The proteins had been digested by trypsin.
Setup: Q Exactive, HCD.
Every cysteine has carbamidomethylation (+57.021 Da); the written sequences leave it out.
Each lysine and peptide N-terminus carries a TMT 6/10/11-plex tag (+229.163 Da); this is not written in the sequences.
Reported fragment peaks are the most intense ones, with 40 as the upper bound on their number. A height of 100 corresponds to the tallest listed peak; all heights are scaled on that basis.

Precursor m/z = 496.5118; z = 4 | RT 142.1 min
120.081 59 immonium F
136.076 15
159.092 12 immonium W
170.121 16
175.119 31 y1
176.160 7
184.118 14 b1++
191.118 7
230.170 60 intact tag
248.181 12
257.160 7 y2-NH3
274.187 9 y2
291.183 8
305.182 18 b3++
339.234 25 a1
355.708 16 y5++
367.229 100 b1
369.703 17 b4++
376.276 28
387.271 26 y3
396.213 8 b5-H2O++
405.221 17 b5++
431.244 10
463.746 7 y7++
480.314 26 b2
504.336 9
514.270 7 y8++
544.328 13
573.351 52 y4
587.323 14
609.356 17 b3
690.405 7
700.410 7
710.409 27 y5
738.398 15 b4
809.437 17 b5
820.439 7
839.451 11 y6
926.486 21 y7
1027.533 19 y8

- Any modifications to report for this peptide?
  No.

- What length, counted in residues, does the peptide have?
  The peptide is 14 residues long.

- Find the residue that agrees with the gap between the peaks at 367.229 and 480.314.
  A residue mass of 113.084, that of leucine or isoleucine (L/I), matches the observed gap of 113.085.

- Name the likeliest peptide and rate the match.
  HLEEAFTSEHWLVR
Estimated confidence: 99%

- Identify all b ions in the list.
  b1, b2, b3, b4 and b5.

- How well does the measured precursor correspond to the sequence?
  The expected m/z is 496.5126, making the error -1.6 ppm.